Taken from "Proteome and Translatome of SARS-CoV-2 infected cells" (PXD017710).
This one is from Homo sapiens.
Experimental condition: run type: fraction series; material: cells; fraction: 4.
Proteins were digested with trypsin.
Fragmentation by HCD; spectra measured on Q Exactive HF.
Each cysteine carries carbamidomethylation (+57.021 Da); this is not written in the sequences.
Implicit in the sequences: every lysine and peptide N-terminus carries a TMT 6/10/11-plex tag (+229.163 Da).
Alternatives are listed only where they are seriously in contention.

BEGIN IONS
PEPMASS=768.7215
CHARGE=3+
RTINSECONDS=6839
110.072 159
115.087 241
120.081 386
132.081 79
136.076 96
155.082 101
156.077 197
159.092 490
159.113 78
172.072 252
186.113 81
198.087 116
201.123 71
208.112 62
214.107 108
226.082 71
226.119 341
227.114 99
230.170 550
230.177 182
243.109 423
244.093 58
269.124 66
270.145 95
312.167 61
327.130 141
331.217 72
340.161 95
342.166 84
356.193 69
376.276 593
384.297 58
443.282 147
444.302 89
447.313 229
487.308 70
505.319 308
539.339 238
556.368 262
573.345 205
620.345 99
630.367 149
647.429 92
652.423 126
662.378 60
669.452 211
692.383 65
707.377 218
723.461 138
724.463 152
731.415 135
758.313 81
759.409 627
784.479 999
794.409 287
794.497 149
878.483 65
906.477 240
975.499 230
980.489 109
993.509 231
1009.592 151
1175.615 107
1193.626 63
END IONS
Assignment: TLEGEFSVTMWSSDEK
How sure: 99%
Close rivals: none in contention
Chemical formula: C96[13C]8H160N20[15N]2O34S; Calculated mass: 2303.1397 Da; Matched intensity: 45%; Source protein: Transcriptional repressor protein YY1 (YY1, P25490); Protein positions: 214-229; Organism: Homo sapiens; Neutral mass: 2303.143 Da
Matched peaks: 120.081 -> imm(F), 159.092 -> imm(W), 230.170 -> intact tag, 331.217 -> b1+, 376.276 -> y1+, 444.302 -> b2+, 487.308 -> y2-H2O+, 505.319 -> y2+, 573.345 -> b3+, 620.345 -> y3+, 630.367 -> b4+, 707.377 -> y4+, 731.415 -> a5+, 759.409 -> b5+, 794.409 -> y5+, 878.483 -> a6+, 906.477 -> b6+, 975.499 -> b7-H2O+, 980.489 -> y6+, 993.509 -> b7+, 1175.615 -> b9-H2O+, 1193.626 -> b9+